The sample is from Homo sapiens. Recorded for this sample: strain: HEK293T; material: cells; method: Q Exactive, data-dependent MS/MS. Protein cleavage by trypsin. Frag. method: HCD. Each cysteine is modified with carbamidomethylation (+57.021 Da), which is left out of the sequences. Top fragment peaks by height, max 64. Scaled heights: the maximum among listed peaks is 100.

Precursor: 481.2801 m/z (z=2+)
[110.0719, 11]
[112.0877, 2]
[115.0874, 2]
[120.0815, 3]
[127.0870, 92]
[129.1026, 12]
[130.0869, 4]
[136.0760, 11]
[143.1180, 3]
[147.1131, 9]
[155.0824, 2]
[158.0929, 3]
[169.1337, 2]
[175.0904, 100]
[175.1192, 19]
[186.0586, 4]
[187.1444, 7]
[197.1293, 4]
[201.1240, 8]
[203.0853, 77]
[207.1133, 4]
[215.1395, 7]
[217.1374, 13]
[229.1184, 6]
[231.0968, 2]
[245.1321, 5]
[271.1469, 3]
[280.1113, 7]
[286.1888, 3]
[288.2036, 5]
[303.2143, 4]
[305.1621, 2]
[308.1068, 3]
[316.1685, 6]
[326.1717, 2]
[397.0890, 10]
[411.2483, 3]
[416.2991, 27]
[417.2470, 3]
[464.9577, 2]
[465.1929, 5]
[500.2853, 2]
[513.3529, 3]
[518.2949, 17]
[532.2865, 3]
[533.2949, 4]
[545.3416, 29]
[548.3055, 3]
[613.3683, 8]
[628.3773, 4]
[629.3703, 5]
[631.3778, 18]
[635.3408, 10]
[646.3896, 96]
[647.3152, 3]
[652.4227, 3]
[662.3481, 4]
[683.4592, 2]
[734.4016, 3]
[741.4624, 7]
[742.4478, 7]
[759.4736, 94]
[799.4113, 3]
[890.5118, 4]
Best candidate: AMLTELRK, probability 0.99
Molecular formula: C41H76N12O12S
Calculated mass: 960.5426 Da
Mass error: +3.1 ppm
Protein match: N-acylneuraminate-9-phosphatase (NANP, Q8TBE9)
Position in protein: 116-123
Neutral mass: 960.546 Da
Residues whose order the peaks leave open: none
Fragment matches: 147.1131 (y1) | 303.2143 (y2) | 416.2991 (y3) | 545.3416 (y4) | 646.3896 (y5) | 759.4736 (y6) | 890.5118 (y7) | 203.0853 (b2) | 316.1685 (b3) | 129.1026 (y1-H2O) | 130.0869 (y1-NH3) | 286.1888 (y2-NH3) | 628.3773 (y5-H2O) | 741.4624 (y6-H2O) | 742.4478 (y6-NH3) | 175.0904 (a2) | 187.1444 (internal LT-CO) | 197.1293 (internal LT-H2O) | 215.1395 (internal LT) | 217.1374 (internal ML-CO) | 231.0968 (internal TE) | 245.1321 (internal ML) | 500.2853 (internal TELR) | 112.0877 (immonium R-NH3)